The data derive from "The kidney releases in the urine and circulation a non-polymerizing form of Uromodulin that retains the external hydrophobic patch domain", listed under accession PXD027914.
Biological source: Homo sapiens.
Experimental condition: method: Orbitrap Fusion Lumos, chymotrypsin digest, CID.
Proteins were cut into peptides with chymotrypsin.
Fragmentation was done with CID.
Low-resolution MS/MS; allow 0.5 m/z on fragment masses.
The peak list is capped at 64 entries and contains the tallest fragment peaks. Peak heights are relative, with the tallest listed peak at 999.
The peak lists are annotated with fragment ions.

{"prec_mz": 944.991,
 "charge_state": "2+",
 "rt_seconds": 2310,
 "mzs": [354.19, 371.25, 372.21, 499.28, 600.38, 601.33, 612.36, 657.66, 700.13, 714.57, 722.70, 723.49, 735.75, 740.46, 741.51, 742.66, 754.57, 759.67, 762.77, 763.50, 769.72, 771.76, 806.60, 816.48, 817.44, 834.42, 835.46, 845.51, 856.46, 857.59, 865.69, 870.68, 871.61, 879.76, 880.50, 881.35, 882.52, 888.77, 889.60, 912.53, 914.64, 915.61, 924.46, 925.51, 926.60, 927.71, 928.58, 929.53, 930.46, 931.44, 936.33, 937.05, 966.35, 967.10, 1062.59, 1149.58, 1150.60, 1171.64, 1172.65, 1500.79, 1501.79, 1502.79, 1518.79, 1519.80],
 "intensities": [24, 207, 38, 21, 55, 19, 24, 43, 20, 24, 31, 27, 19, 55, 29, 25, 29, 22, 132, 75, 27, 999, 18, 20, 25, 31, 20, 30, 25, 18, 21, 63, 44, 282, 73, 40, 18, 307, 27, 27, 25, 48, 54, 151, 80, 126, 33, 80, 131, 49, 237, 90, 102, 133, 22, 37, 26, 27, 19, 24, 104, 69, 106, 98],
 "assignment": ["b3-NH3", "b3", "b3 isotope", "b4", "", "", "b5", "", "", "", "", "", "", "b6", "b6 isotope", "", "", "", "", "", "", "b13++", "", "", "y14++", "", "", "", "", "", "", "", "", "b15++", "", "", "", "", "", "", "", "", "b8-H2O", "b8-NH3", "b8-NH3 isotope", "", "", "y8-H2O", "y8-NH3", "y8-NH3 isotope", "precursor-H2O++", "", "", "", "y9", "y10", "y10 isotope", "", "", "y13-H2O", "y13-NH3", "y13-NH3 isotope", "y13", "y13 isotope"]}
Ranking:
1) RVDQLKSDQSRLDSEL | 0.99
Modified residues: none; Calculated monoisotopic mass: 1887.9650 Da; Backbone bonds with an ion: 8 of 15; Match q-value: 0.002; Protein: Keratin, type II cytoskeletal 1 (KRT1, P04264); Species: Homo sapiens; Observed mass: 1887.967 Da; Specificity: one end was not made by the enzyme; Order not shown by the fragments: R1-V2, D8-D13, S14-E15